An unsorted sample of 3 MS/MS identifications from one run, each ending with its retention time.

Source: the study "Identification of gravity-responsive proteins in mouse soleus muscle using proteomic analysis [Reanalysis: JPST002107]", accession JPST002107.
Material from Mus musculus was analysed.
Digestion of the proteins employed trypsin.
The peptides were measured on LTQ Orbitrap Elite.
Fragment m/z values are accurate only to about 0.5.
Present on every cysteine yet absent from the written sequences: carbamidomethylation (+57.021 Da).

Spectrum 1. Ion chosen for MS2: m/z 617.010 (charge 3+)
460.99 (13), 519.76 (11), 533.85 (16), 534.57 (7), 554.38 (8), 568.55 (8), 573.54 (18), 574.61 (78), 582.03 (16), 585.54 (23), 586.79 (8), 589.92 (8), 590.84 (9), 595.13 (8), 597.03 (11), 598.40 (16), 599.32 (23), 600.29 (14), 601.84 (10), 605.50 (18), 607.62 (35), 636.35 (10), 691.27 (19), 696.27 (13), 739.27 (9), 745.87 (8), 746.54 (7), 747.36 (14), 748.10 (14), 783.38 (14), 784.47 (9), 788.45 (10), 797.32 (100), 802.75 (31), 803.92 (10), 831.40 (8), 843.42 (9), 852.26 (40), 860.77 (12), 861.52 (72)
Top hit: KKVLSNMGAHFGGYLVK
Posterior probability: 99%
Other contenders: none
Assigned peaks:
| m/z | ion |
|---|---|
| 797.32 | y15^2+ |
| 574.61 | y16^3+ |
| 852.26 | b16^2+ |
| 607.62 | b11^2+ |
| 802.75 | b15^2+ |
| 533.85 | b10^2+ |
| 747.36 | y14^2+ |
| 783.38 | y7 |
| 460.99 | y8^2+ or y13^3+ |
| 636.35 | y6 |
| 784.47 | y7 isotope |
| 745.87 | b14^2+ |
tR = 47.3 min

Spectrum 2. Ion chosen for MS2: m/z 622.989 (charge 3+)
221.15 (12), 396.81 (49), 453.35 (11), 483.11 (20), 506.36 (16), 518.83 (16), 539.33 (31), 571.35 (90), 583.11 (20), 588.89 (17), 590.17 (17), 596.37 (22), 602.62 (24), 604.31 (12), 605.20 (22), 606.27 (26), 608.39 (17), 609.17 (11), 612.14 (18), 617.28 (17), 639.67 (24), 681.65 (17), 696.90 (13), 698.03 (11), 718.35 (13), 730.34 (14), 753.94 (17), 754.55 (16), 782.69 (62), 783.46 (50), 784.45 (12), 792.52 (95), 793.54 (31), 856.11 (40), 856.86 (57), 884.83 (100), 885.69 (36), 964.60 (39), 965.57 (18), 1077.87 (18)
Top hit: VGFGNDLERMELAFLR
Posterior probability: 99%
Other contenders: none
Assigned peaks:
| m/z | ion |
|---|---|
| 884.83 | y15^2+ |
| 571.35 | y14^3+ |
| 782.69 | y13^2+ |
| 856.11 | y14^2+ |
| 639.67 | y10^2+ |
| 583.11 | y9^2+ |
| 681.65 | b12^2+ |
| 590.17 | b6 |
| 617.28 | parent-18^3+ |
| 753.94 | y12^2+ |
| 506.36 | y4 |
| 730.34 | y6-18 |
| 696.90 | y11^2+ |
tR = 100.5 min

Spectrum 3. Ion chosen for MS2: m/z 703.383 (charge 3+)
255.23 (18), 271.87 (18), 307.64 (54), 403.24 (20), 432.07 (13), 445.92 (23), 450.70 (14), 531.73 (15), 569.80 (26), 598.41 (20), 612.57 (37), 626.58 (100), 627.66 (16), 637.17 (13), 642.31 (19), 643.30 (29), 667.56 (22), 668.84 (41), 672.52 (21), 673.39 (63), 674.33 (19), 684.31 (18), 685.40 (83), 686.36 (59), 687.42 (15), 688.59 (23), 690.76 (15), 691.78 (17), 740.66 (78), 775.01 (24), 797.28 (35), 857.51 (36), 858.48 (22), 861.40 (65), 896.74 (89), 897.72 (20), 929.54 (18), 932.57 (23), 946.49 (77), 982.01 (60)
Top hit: SRRVDFETFLPMLQAVAK
Posterior probability: 99%
Other contenders: none
Assigned peaks:
| m/z | ion |
|---|---|
| 626.58 | b10^2+ |
| 896.74 | b15^2+ |
| 740.66 | b12^2+ |
| 946.49 | b16^2+ |
| 861.40 | b14^2+ |
| 982.01 | b17^2+ |
| 307.64 | b5^2+ |
| 857.51 | y8 |
| 797.28 | b13^2+ |
| 569.80 | b9^2+ |
| 445.92 | b7^2+ |
| 858.48 | y8 isotope |
| 531.73 | b13^3+ |
tR = 93.6 min